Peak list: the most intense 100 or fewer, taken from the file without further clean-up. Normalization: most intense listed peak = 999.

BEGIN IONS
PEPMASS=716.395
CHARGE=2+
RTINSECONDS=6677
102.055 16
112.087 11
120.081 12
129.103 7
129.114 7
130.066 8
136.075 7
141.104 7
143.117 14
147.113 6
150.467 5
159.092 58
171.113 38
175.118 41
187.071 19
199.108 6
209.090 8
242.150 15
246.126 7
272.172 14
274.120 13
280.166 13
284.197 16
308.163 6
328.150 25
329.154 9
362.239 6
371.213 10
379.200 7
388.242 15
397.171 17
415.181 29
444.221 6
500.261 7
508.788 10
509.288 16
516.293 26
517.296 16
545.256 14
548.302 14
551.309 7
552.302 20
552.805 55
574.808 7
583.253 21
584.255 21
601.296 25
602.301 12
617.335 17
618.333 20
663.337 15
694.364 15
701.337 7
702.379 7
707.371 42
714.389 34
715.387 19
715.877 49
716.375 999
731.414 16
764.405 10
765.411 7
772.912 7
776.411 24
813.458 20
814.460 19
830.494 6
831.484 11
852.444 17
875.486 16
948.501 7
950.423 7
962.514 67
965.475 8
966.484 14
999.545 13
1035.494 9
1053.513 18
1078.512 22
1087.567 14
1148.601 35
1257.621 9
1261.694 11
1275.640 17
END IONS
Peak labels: y1+ +K at 147.113; y3+ +KS at 362.239; y5+ +AD at 548.302; y6+ +D at 663.337; y7+ +L at 776.411; y8+ +V at 875.486; y9+ +S at 962.514; y10+ +W at 1148.601; y10++ at 574.808; y11+ +L at 1261.694; b2+ +VA at 171.113; b3+ +L at 284.197; y1-H2O+ at 129.103; a2+ at 143.117; int LDAD at 415.181; immonium W at 159.092
Best candidate: VALWSVLDADKSK (prob. 0.99)
Mods: none; Chemical formula: C65H106N16O20; Share of listed intensity explained: 15%; Backbone bonds with an ion: 9 of 12; Species: Saccharomyces cerevisiae; Measured neutral mass: 1430.775 Da

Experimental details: Source organism: Saccharomyces cerevisiae. Sample conditions: material: mitochondria. The proteins were cleaved with trypsin. Which instrument? Orbitrap Exploris 480.